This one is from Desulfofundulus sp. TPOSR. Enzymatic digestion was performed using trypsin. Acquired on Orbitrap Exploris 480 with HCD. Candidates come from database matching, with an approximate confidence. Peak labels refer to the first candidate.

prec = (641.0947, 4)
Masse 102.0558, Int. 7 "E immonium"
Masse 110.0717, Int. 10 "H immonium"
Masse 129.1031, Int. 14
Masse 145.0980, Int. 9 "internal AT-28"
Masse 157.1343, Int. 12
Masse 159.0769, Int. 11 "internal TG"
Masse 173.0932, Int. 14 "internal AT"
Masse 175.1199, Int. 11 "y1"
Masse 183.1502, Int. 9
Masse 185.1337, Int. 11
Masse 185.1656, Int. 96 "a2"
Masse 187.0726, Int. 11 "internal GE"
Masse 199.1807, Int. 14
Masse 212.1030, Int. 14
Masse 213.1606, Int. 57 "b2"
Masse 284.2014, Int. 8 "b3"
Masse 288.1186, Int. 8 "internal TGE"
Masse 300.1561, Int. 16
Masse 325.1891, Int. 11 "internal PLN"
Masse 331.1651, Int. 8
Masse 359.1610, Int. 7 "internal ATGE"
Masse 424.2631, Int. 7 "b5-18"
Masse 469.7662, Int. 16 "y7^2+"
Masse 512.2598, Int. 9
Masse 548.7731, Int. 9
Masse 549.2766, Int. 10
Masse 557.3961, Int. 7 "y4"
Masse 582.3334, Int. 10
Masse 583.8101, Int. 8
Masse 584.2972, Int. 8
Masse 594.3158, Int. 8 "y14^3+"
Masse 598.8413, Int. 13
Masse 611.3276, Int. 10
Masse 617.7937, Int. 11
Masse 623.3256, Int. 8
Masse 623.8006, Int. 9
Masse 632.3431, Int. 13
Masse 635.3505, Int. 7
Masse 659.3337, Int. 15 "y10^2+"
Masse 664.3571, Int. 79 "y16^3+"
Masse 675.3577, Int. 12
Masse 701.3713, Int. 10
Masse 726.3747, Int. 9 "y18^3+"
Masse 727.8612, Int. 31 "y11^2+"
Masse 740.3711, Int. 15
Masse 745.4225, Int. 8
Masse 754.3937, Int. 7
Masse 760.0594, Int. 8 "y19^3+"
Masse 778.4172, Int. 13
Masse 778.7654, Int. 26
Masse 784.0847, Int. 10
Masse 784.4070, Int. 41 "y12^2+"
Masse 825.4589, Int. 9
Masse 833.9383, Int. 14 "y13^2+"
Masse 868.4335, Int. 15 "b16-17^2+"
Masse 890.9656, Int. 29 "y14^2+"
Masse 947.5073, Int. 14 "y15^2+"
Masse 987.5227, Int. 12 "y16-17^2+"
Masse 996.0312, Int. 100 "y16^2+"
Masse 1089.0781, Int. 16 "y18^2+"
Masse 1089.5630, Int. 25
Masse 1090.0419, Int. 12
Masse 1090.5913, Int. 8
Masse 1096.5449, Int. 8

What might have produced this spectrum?
VLATGEPLNVLHTYDEHDRIIR (confident)

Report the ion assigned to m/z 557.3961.
The ion y4 gives the peak at m/z 557.3961; it corresponds to the last 4 residues (RIIR), charge 1+.

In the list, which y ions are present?
y1, y4, y7, y10, y11, y12, y13, y14, y15, y16, y18 and y19.

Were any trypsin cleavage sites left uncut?
1 found, after R19.